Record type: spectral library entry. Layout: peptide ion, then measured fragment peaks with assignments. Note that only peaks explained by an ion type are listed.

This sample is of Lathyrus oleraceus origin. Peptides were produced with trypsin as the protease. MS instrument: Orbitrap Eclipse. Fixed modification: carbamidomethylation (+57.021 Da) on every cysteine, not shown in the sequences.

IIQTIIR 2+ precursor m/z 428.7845
BEGIN PEAKS
84.0441,10 immonium Q-NH3
86.0962,100 immonium L/I
101.0707,6 immonium Q
158.0923,2 y1-NH3
175.1190,20 y1
199.1805,56 a2
212.1029,3 int QT-H2O
227.1757,8 b2
230.1139,3 int QT
242.1502,3 int IQ
271.1768,6 y2-NH3
288.2032,7 y2
306.6955,10 y5-H2O++
325.1874,4 int IQT-H2O
343.1986,3 int IQT
401.2877,6 y3
502.3354,34 y4
612.3836,15 y5-H2O
613.3672,14 y5-NH3
630.3940,100 y5
743.4736,20 y6
END PEAKS
Probability: 0.99

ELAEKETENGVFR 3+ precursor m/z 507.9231
BEGIN PEAKS
102.0548,21 a1
120.0808,15 immonium F
175.1191,37 y1
201.0871,20 int AE
215.1390,90 a2
225.1236,17 b2-H2O
243.1341,14 b2
305.1609,15 y2-NH3
322.1875,74 y2
421.2558,23 y3
458.2240,16 int AEKE
478.2776,72 y4
531.7658,19 y9-NH3++
540.2781,48 y9++
575.2943,22 y5-NH3
592.3200,100 y5
595.7938,16 y10-H2O++
604.7975,16 y10++
631.8048,18 y11-NH3++
640.3178,51 y11++
682.3408,22 b6-H2O
704.3348,18 y6-NH3
721.3615,24 y6
783.3864,15 b7-H2O
805.3820,13 y7-NH3
822.4083,58 y7
933.4415,14 y8-H2O
934.4236,16 y8-NH3
951.4501,59 y8
END PEAKS
Probability: 0.99

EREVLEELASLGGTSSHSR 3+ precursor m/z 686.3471
BEGIN PEAKS
394.6858,9 y8++
443.2196,11 b7++
451.2278,7 y9++
494.7429,7 y10++
499.7592,12 b8++
535.2789,6 b9++
569.7903,5 b10-H2O++
573.2743,9 y5
578.7952,5 b10++
627.3469,7 b5
674.3254,7 y6
680.3464,5 precursor-H2O+++
731.3427,23 y7
756.3884,15 b6
770.3535,6 y8-H2O
771.3445,4 y8-NH3
788.3651,100 y8
857.4332,5 a7
867.4172,4 b7-H2O
885.4310,61 b7
901.4484,20 y9
988.4811,32 y10
998.5112,27 b8
1059.5177,14 y11
1069.5499,16 b9
1138.5746,26 b10-H2O
1156.5836,21 b10
END PEAKS
Probability: 0.99